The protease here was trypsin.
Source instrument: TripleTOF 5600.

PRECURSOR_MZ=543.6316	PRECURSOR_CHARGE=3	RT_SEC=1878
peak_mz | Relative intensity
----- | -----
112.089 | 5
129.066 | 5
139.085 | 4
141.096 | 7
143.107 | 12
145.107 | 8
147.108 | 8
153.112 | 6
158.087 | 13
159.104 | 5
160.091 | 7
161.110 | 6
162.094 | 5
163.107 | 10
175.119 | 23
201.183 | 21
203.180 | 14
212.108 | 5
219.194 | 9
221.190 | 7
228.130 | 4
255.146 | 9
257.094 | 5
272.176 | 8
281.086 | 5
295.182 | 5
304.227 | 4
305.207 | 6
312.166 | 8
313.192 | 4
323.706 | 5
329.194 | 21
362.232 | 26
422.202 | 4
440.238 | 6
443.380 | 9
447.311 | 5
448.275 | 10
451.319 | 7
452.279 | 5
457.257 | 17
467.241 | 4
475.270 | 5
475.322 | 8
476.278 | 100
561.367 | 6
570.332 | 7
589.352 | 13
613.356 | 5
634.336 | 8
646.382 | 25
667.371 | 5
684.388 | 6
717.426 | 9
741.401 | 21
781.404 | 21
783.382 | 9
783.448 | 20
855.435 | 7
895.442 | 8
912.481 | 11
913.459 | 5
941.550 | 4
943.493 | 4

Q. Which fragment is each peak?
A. 175.119 = y1, 272.176 = y2, 329.194 = y3, 457.257 = y4, 570.332 = y5, 684.388 = y6, 741.401 = y7, 855.435 = y8, 912.481 = y9, 634.336 = y13++, 362.232 = b1, 476.278 = b2, 589.352 = b3, 646.382 = b4, 717.426 = b5, 255.146 = y2-NH3, 312.166 = y3-NH3, 895.442 = y9-NH3, 448.275 = a2, 561.367 = a3, 129.066 = GA internal

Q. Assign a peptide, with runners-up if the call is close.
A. (+304.21)-GNLGAGNGNLQGPR
Confidence in the match: 99%

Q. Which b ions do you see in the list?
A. b1, b2, b3, b4 and b5.